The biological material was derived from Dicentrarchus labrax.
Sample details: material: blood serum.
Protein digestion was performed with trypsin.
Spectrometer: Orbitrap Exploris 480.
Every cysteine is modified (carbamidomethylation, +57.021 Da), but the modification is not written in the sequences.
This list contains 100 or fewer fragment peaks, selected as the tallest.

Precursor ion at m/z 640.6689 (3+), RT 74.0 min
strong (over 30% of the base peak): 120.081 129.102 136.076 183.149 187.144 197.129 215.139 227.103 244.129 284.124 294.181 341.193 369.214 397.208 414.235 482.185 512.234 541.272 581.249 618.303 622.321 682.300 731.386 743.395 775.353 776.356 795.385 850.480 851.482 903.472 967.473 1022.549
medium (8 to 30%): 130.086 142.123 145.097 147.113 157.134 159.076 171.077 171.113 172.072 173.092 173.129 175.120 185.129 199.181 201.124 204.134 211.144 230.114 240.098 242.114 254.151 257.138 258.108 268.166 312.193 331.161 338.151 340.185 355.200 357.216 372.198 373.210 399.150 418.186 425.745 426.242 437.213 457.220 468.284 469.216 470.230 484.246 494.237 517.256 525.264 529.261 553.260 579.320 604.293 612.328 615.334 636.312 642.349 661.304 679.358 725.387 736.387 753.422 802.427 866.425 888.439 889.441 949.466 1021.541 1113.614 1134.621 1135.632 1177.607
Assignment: LTASIEQPITALTVCM[Oxidation]R
P(correct): 99%
Alternative assignments: none
Error: -0.4 ppm | Backbone bonds with an ion: 11 of 16 | Organism: Dicentrarchus labrax | Neutral mass: 1918.985 Da
Assigned peaks: y1 (175.120), a2 (187.144), b2-H2O (197.129), b2 (215.139), b3-H2O (268.166), internal-PIT-H2O (294.181), internal-PIT (312.193), b4-H2O (355.200), b4 (373.210), y3-CH4SO (418.186), b5-H2O (468.284), y3 (482.185), y8(2+) (484.246), y4-CH4SO (517.256), y4 (581.249), b6 (615.334), y5-CH4SO (618.303), y5 (682.300), b7-H2O (725.387), y6-CH4SO (731.386), b7 (743.395), y6 (795.385), y7-CH4SO (802.427), y7 (866.425), y8-CH4SO (903.472), y8-H2O (949.466), y8 (967.473), y10-CH4SO (1113.614), y10 (1177.607)